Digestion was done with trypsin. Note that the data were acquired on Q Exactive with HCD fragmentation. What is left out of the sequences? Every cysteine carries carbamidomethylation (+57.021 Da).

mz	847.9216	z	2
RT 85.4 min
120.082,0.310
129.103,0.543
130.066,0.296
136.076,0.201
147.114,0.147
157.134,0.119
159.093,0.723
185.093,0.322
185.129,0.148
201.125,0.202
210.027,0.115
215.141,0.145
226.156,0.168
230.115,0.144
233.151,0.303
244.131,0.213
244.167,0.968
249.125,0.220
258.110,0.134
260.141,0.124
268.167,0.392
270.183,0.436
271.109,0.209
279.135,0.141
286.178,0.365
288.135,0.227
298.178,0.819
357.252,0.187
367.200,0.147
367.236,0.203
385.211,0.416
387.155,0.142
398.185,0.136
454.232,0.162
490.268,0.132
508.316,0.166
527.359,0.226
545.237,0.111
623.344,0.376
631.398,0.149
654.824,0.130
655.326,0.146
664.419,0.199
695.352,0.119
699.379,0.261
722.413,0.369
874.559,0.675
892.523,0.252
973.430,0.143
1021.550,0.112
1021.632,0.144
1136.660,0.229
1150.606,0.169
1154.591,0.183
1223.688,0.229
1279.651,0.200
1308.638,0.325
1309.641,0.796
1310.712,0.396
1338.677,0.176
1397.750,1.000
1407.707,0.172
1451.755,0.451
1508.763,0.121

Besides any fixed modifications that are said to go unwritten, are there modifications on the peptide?
Negative.

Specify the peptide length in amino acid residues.
The peptide is 14 residues long.

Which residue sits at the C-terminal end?
L/I = leucine or isoleucine.

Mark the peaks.
120.082 = immonium F; 159.093 = immonium W; 215.141 = y2-H2O; 233.151 = y2; 260.141 = a2; 270.183 = int. GIV; 288.135 = b2; 385.211 = int. GIVD; 387.155 = int. QEE; 398.185 = b3-H2O; 490.268 = int. VDKF; 508.316 = y4; 545.237 = b4; 623.344 = y5; 695.352 = y12-H2O++; 722.413 = y6; 892.523 = y8; 973.430 = b8; 1150.606 = y10; 1279.651 = y11; 1407.707 = y12; 1508.763 = y13

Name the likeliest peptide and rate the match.
WTQEEEGIVDKFTL - 0.99

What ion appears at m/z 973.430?
The peak at m/z 973.430 is b8: the first 8 residues (WTQEEEGI), charge 1+.

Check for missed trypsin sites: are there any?
It contains 1, located after K11.